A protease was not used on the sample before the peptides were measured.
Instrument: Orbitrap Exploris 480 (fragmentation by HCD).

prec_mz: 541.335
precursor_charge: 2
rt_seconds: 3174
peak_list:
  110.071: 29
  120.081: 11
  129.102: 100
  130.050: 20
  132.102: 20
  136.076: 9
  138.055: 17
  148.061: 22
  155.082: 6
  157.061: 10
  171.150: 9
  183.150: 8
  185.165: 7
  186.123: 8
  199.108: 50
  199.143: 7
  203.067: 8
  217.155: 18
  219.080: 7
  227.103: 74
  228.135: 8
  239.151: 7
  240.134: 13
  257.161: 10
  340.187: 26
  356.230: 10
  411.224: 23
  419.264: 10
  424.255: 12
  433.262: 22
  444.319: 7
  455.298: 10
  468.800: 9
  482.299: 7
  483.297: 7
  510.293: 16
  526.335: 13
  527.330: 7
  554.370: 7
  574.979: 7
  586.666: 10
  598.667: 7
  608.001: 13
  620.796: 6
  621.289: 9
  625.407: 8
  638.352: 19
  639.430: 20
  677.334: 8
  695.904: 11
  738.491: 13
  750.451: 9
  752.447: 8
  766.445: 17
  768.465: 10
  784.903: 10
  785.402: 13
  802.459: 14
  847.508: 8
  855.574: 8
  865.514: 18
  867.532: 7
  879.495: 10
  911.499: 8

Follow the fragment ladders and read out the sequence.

For precursor m/z 541.335 and charge 2+: neutral mass 1080.655 Da.

The y-ion series, read from the C-terminus, with a start of 19.018 (water plus a proton):
y2 217.155: +198.137 = perhaps V + V
y4 444.319: +227.164 = a gap that could be K + V
y(n) 855.574: +411.255 = a gap, not read here
Difference between MH+ and the last y ion: 226.09 = a gap that could be E + P

Series: b; read from: N-terminus; start: a proton (1.007):
b2 227.103: +226.096 = a gap that could be E + P
b3 340.187: +113.084 = L/I
b4 411.224: +71.037 = A
b5 510.293: +99.069 = V
b6 638.352: +128.059 = Q
b7 766.445: +128.093 = K
b8 865.514: +99.069 = V
Delta mass, final b ion to full peptide (MH+ minus water): 198.14 = perhaps V + V

Result: <226.096>LAVQKV<198.137>, incomplete where a mass is shown. I and L are not distinguished.

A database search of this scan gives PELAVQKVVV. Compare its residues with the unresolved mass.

Gap 226.096 -> PE (226.095)
Gap 198.137 -> VV (198.137)
Calculated mass 1080.654 Da; observed 1080.655 Da.

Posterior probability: 99%
Fragment matches:
ion	m/z
a2	199.108
y2-H2O	199.143
y2	217.155
b2	227.103
b3	340.187
int. VQK	356.230
b4	411.224
b8-H2O++	424.255
b8++	433.262
y4	444.319
int. VQKV	455.298
a5	482.299
b5	510.293
b6	638.352
b7	766.445
b8-H2O	847.508
y8	855.574
b8	865.514